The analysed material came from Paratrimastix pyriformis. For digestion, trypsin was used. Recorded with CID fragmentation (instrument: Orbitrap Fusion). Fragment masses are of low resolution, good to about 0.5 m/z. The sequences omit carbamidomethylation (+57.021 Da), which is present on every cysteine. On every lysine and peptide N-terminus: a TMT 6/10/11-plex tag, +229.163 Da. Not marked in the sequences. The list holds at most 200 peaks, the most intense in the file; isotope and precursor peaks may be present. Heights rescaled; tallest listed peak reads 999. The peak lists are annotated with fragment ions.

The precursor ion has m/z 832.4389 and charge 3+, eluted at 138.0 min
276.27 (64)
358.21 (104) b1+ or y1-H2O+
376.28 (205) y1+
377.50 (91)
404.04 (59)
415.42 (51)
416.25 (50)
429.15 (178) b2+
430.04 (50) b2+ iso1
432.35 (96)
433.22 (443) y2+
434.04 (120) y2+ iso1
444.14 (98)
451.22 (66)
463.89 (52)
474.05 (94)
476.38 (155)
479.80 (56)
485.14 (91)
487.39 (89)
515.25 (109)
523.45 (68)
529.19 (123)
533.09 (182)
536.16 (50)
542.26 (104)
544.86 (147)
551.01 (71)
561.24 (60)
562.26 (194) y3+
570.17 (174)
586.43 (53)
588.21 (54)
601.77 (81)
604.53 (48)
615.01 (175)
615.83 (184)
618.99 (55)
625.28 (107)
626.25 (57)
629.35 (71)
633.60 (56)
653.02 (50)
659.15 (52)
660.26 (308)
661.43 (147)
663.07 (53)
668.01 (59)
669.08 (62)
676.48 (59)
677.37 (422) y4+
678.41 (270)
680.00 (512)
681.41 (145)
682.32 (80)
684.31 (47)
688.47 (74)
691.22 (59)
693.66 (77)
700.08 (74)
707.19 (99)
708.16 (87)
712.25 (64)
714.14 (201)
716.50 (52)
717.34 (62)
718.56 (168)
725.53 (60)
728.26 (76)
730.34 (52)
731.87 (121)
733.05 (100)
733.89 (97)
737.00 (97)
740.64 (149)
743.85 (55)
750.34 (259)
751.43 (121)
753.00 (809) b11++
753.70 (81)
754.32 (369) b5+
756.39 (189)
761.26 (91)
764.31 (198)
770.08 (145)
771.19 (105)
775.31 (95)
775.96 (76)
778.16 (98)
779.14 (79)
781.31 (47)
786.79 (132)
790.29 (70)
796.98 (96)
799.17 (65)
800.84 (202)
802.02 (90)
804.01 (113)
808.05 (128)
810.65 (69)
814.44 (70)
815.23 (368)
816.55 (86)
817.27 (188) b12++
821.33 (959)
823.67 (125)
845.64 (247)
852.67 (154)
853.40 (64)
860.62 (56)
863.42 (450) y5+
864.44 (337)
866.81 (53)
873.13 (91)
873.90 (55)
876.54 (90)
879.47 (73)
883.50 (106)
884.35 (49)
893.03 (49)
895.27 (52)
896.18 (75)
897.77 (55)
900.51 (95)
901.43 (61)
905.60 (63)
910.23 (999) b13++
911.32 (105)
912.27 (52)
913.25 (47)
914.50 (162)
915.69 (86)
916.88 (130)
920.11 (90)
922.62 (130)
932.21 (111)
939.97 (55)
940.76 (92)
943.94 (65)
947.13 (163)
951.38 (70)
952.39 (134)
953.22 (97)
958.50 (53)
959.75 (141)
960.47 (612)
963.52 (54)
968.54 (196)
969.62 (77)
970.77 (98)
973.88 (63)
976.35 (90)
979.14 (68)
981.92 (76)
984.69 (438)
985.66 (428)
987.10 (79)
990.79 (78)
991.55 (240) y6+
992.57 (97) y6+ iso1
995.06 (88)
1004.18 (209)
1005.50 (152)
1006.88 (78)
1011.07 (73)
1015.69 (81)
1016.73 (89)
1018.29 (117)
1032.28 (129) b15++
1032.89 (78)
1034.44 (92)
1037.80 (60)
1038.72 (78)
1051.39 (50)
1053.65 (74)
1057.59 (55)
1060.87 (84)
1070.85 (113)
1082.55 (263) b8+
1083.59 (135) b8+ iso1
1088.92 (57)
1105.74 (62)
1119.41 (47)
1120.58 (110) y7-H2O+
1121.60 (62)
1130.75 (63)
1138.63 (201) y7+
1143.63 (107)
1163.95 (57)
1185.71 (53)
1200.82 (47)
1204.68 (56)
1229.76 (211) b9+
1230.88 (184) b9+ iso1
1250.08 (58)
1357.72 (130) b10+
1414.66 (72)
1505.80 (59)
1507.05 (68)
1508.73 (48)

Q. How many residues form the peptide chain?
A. Peptide length = 17 residues.

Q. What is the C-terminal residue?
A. The residue is lysine (K).

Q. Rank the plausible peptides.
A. QAPVEQSLFQFQWDEGK, probability 99%

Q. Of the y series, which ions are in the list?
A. y1, y2, y3, y4, y5, y6 and y7.

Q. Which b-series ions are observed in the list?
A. b2, b5, b8, b9, b10, b11, b12, b13 and b15.

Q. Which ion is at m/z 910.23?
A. The signal at m/z 910.23 is annotated b13++: the first 13 residues (QAPVEQSLFQFQW), charge 2+.